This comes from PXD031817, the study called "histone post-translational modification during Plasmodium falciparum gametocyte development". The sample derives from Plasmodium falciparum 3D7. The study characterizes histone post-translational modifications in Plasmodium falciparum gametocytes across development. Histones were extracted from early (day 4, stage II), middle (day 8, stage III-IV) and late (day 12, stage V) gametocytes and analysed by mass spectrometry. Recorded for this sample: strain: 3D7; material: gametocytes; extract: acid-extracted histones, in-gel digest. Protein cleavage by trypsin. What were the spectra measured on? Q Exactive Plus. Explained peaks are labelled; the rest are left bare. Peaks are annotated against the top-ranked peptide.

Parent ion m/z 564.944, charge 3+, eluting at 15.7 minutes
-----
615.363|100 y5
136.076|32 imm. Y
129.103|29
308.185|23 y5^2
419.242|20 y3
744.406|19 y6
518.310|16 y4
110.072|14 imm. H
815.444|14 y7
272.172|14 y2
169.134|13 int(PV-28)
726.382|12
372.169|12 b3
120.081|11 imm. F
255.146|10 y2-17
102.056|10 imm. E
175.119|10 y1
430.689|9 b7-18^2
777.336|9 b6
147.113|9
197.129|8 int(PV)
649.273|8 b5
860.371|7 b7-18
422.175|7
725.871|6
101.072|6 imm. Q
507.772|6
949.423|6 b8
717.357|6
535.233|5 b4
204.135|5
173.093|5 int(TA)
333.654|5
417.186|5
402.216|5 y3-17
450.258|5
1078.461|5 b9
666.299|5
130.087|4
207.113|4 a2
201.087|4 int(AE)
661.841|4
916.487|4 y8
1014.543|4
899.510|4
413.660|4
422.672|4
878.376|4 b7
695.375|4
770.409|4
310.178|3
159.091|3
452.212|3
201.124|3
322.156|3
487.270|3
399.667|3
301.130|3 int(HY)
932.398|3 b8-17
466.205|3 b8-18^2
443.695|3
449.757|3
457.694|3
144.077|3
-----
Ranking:
* YAHYNQTAEPVFPR	0.99
Mods: none | Backbone bonds with an ion: 11 of 13 | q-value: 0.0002 | Taxon: Plasmodium falciparum | Measured neutral mass: 1691.810 Da | Order not fixed by the main ion series: Y1-H3